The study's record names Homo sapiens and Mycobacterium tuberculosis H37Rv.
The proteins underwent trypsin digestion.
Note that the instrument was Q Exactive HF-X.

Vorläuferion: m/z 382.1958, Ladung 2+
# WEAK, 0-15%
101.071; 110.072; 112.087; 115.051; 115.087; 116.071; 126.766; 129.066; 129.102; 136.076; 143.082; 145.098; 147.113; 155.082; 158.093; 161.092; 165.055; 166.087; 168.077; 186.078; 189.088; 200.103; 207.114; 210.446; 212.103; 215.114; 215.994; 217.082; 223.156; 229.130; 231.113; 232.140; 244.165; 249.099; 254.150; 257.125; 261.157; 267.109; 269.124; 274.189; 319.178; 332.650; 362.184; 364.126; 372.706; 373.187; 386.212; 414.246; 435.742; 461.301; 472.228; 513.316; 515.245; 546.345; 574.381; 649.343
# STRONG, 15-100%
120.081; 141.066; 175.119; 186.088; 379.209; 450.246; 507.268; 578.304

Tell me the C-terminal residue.
R, that is, arginine.

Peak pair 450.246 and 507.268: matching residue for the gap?
For a gap of 57.022, the match is glycine (G), with residue mass 57.021.

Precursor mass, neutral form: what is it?
Take the m/z, subtract 1.00728, multiply what remains by 2, and you get 762.377 Da.

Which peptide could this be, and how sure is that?
GGAAGAFGR
Probability correct: 0.99
Lower-ranked matches: none

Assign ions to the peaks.
175.119 y1, 232.140 y2, 379.209 y3, 450.246 y4, 507.268 y5, 578.304 y6, 649.343 y7, 115.051 b2, 186.088 b3, 257.125 b4, 215.114 y2-NH3, 362.184 y3-NH3, 168.077 b3-H2O, 158.093 a3, 229.130 a4, 373.187 parent-H2O++, 101.071 int. GA-CO, 115.087 int. AA-CO, 129.066 int. GA, 143.082 int. AA, 200.103 int. GAA, 112.087 immonium R-NH3, 120.081 immonium F

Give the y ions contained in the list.
y1, y2, y3, y4, y5, y6 and y7.

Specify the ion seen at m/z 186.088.
The peak at m/z 186.088 is assigned to b3, which represents the first 3 residues (GGA), charge 1+.

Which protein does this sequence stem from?
Translation initiation factor IF-2 (infB, P9WKK1, Mycobacterium tuberculosis), residues 261 to 269.

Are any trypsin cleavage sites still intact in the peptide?
The peptide contains none.